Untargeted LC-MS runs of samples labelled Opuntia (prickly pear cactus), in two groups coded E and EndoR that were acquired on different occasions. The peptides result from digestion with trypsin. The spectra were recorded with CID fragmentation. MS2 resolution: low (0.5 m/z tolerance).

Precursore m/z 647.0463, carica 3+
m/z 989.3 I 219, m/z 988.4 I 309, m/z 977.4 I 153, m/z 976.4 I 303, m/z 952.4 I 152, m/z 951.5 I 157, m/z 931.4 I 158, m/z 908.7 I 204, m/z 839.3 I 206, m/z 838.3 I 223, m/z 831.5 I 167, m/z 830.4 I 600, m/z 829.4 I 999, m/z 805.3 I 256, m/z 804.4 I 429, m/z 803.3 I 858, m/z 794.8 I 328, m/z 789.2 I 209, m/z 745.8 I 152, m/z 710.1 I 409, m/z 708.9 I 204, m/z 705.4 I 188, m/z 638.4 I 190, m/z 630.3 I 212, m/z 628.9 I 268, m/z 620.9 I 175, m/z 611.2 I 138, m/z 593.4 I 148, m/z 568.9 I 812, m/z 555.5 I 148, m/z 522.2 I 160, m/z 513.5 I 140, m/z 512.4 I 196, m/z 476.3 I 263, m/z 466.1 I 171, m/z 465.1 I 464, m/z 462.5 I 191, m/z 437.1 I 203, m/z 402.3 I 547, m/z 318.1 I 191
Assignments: {"522.2": "y4", "593.4": "y5", "803.3": "y7", "402.3": "y7 2+", "931.4": "y8", "988.4": "y9", "838.3": "b10", "951.5": "b11", "476.3": "b11 2+", "568.9": "b13 2+", "804.4": "y7 iso1", "989.3": "y9 iso1"}
Rank 1: KVAILGAAGGIGQPLAMLMK
Match probability: 0.90
Formula: C87H155N23O22S2 | Error: +0.6 ppm | Matched intensity: 37% | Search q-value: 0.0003 | Measured neutral mass: 1938.117 Da